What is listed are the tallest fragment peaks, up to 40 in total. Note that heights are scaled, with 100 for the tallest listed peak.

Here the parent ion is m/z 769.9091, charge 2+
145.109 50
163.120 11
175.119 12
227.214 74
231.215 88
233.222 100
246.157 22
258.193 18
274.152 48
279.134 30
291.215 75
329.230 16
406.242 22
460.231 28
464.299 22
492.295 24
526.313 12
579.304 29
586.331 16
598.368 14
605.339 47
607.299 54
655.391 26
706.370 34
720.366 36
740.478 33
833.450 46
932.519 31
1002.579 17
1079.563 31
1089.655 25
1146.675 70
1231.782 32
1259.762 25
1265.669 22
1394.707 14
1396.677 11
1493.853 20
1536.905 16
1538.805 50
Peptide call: (+144.10)-EWFVIDAQDK(+144.10) (very strong, 99%)
Calculated monoisotopic mass: 1537.8020 Da
Precursor error: +1.1 ppm
Share of listed intensity explained: 44%
Organism: Neisseria gonorrhoeae
Order not fixed by the main ion series: A7-Q8
Assignments: 145.109 -> intact tag, 246.157 -> a1, 274.152 -> b1, 291.215 -> y1, 406.242 -> y2, 460.231 -> b2, 579.304 -> a3, 605.339 -> y4, 607.299 -> b3, 706.370 -> b4, 720.366 -> y5, 833.450 -> y6, 932.519 -> y7, 1265.669 -> y9, 1538.805 -> p

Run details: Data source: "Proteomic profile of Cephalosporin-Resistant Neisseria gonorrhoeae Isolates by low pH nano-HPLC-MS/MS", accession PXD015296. Sample origin: Neisseria gonorrhoeae. Recorded for this sample: material: cells; medium: GC agar; time: 20 h growth; extract: whole-cell lysate, tryptic peptides; itraq channels: reference strain ATCC 49226 (114) and three cephalosporin-resistant clinical isolates (115, 116, 117). Proteins were proteolysed with trypsin. The mass spectrometer used for acquisition was Q Exactive.